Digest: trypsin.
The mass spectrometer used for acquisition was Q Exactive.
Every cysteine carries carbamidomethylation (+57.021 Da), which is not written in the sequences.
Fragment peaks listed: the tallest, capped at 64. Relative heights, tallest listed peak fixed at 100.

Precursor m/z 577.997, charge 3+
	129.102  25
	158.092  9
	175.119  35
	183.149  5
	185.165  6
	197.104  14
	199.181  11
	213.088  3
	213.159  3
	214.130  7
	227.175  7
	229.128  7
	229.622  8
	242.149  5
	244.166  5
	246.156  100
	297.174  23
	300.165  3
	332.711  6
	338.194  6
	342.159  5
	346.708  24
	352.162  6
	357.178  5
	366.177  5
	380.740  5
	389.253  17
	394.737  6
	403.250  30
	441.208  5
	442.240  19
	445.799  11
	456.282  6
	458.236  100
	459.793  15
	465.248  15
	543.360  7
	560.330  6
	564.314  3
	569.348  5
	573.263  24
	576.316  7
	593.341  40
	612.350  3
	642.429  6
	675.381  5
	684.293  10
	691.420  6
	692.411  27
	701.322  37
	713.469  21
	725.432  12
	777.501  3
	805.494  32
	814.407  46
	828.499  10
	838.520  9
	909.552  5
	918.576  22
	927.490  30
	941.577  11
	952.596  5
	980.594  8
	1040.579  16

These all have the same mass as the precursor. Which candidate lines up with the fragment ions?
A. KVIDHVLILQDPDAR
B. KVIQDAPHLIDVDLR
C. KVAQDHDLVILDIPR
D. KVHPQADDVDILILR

Final answer: A, KVIDHVLILQDPDAR. Matched b and y fragment ions: 18 for A, 1 for B, 1 for C and 1 for D.

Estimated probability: 0.99
Ion assignments: y1-NH3 158.092 | y1 175.119 | int(VI-CO) 185.165 | int(LI-CO) 199.181 | int(DP) 213.088 | int(VI) 213.159 | int(LI) 227.175 | y2-NH3 229.128 | y4++ 229.622 | int(LQ) 242.149 | y2 246.156 | b5++ 297.174 | b6-NH3++ 338.194 | y6-H2O++ 342.159 | b6++ 346.708 | int(DHV) 352.162 | int(LQD) 357.178 | int(IDH) 366.177 | b7-NH3++ 394.737 | b7++ 403.250 | y4-NH3 441.208 | b4 456.282 | y4 458.236 | b8++ 459.793 | int(VIDH) 465.248 | y5 573.263 | b5-NH3 576.316 | b5 593.341 | b6-NH3 675.381 | y6-NH3 684.293 | b6 692.411 | y6 701.322 | a7 777.501 | b7 805.494 | y7 814.407 | b8 918.576 | y8 927.490 | y9 1040.579